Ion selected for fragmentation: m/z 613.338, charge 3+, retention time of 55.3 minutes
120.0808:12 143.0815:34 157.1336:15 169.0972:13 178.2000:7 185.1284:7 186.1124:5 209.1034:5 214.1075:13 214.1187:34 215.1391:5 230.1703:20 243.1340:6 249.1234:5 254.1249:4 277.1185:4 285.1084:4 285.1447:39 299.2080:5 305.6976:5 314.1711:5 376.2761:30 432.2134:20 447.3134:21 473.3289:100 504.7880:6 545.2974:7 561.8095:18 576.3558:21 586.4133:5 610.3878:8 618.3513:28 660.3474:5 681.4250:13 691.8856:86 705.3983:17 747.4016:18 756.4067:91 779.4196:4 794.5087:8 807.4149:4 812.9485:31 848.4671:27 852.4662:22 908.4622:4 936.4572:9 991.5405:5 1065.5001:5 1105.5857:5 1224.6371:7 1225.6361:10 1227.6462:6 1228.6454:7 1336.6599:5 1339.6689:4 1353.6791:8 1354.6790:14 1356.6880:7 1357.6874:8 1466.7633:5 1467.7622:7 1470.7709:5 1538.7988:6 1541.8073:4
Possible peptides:
#1 AAALEFLNRFEEAK[+229.1629] 99%
Mods: a TMT 6/10/11-plex tag on K14 | Elemental formula: C81[13C]4H133N20[15N]O24 | Calculated mass: 1836.9937 Da | Matched intensity: 59% | Taxon: Mus musculus
Marked peaks: 120.0808 (imm(F)); 143.0815 (b2); 157.1336 (internal-AL-CO); 185.1284 (internal-AL); 214.1187 (b3); 215.1391 (internal-LE-CO); 230.1703 (cleaved tag); 243.1340 (internal-LE); 249.1234 (internal-EF-CO); 277.1185 (internal-EF); 314.1711 (internal-ALE); 376.2761 (y1); 447.3134 (y2); 504.7880 (y6^2); 561.8095 (y7^2); 576.3558 (y3); 618.3513 (y8^2); 691.8856 (y9^2); 705.3983 (y4); 747.4016 (y10-H2O^2); 756.4067 (y10^2); 812.9485 (y11^2); 848.4671 (y12^2); 852.4662 (y5); 991.5405 (y6-NH3); 1105.5857 (y7-NH3)

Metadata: The sample was sourced from Mus musculus. Liver lysed in 8 M urea/TEAB, digested with LysC and trypsin, TMT 10-plex labelled, basic pH reverse-phase fractionation into 24 fractions, each run 2 h on Easy nLC 1200 with Orbitrap Fusion Lumos, HCD MS2. Conditions of this sample: run type: fraction series; material: liver; genotype: Hlcs floxed; time: 24 h fasted; tmt mix: eGFP-injected control and iCre-injected Hlcs liver knockout; fraction: 2. Protein digestion was performed with trypsin. These are HCD spectra acquired on Orbitrap Fusion Lumos.